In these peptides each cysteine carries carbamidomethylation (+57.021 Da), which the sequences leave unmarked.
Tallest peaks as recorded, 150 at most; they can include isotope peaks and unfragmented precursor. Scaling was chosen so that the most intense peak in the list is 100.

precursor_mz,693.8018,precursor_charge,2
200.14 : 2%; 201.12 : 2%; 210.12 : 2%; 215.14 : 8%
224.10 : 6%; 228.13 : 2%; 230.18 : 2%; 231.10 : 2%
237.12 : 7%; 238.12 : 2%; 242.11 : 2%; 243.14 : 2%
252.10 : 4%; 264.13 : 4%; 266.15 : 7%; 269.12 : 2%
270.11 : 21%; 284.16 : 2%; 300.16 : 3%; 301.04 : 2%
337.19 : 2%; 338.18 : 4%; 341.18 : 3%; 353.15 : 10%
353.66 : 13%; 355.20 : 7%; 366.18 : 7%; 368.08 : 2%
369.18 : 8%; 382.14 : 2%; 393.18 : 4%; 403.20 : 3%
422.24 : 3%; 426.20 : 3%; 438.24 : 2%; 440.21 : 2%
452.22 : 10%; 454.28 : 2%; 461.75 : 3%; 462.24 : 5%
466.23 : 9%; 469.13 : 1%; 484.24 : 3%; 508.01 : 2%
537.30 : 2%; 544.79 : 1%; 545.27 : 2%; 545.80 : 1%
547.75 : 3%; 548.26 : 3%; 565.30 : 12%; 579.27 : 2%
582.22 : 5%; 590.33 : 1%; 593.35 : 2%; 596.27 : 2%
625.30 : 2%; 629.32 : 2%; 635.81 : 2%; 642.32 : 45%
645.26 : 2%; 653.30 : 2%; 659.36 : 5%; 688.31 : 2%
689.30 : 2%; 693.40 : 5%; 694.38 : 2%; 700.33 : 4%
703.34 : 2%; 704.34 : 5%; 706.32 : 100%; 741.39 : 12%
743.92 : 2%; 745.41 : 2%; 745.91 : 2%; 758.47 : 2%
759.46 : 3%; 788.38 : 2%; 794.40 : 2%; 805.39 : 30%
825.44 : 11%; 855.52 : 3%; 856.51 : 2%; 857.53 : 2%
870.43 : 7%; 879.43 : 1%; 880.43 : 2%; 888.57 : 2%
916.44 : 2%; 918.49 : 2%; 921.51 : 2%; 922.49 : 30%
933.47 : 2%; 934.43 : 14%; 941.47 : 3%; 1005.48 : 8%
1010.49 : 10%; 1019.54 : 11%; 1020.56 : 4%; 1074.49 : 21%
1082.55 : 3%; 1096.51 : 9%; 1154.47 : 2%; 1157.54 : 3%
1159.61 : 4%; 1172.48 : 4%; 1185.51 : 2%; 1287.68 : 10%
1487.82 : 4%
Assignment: LTS(+79.97)AEVPM(+15.99)ATDR
Conf.: very strong, 99%
PTMs: phosphorylation on S3 and oxidation on M8
Molecular formula: C53H92N15O24PS
Monoisotopic mass: 1385.5898 Da
Error: -0.5 ppm
Cleavages seen: 6 of 11
Order taken from the database: L1-T2, P7-M8, A9-R12
Assigned peaks: 462.24 y4 | 706.32 y6 +PM(+15.99) | 353.66 y6++ | 805.39 y7 +V | 403.20 y7++ | 934.43 y8 +E | 1005.48 y9 +A | 1172.48 y10 +S(+79.97) | 215.14 b2 +LT | 382.14 b3 +S(+79.97) | 582.22 b5 +AE | 545.27 y5-CH4SO | 642.32 y6-CH4SO | 688.31 y6-H2O | 689.30 y6-NH3 | 741.39 y7-CH4SO | 788.38 y7-NH3 | 870.43 y8-CH4SO | 916.44 y8-H2O | 941.47 y9-CH4SO | 1074.49 y10-H3PO4 | 1154.47 y10-H2O | 284.16 b3-H3PO4 | 355.20 b4-H3PO4 | 484.24 b5-H3PO4 | 300.16 internal AEV | 368.08 internal S(+79.97)AE

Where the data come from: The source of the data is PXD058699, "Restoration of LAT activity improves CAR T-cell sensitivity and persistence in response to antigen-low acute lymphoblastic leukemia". Sample origin: Homo sapiens. enzyme=trypsin. The mass spectrometer used for acquisition was Q Exactive HF-X. The peak lists were processed by MaxQuant, which moves fragments of known charge to their 1+ m/z.